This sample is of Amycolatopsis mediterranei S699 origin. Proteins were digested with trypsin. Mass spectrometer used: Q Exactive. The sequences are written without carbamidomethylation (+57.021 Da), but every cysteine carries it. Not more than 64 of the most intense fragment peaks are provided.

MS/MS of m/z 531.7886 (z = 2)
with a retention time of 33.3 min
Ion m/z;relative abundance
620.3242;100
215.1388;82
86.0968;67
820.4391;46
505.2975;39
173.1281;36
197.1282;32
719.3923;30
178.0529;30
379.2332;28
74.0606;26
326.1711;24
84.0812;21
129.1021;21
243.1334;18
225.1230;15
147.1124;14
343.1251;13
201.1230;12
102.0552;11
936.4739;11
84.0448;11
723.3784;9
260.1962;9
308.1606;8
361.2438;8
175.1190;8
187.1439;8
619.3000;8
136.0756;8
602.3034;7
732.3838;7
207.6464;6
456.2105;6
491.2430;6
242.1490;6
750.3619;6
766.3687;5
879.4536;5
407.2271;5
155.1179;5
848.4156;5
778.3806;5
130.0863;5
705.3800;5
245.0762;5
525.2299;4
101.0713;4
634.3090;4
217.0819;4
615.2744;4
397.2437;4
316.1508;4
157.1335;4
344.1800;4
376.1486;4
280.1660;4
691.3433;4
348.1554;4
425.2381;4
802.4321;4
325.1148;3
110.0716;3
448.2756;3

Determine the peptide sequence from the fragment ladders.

For precursor m/z 531.7886 and charge 2+: neutral mass 1061.563 Da.

y series read C-terminus first; origin at water plus a proton (19.018):
y1 147.1124: +128.0946 = K
y2 260.1962: +113.0838 = L/I
y3 361.2438: +101.0476 = T
y4 448.2756: +87.0318 = S
y5 505.2975: +57.0219 = G
y6 620.3242: +115.0267 = D
y7 719.3923: +99.0681 = V
y8 820.4391: +101.0468 = T
Spacing between the final y ion and MH+: 242.13 = possibly E + L/I, or K + N

In the b series, reading runs from the N-terminus and begins at a proton (1.007):
b2 243.1334: +242.1261 = possibly E + L/I, or K + N
b3 344.1800: +101.0466 = T

So far the sequence reads <242.1261>TVDGSTLK, with masses in place of the unread parts. Each L may be isoleucine.

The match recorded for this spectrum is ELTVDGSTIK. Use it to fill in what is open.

Gap 242.1261 -> EL (242.127)
The whole peptide comes to 1061.560 Da, against 1061.563 measured.

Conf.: 99%
Annotation: 147.1124 (y1) | 260.1962 (y2) | 361.2438 (y3) | 448.2756 (y4) | 505.2975 (y5) | 620.3242 (y6) | 719.3923 (y7) | 820.4391 (y8) | 243.1334 (b2) | 344.1800 (b3) | 129.1021 (y1-H2O) | 130.0863 (y1-NH3) | 802.4321 (y8-H2O) | 225.1230 (b2-H2O) | 326.1711 (b3-H2O) | 425.2381 (b4-H2O) | 102.0552 (a1) | 215.1388 (a2) | 173.1281 (int. TV-CO) | 201.1230 (int. TV) | 316.1508 (int. TVD) | 74.0606 (immonium T) | 84.0448 (immonium E-H2O) | 84.0812 (immonium K-NH3) | 86.0968 (immonium L/I)
Looks chimeric with: IKESEYLLQSQEK [z=3] - 491.2430 (y4) | 619.3000 (y5) | 732.3838 (y6) | 750.3619 (b6)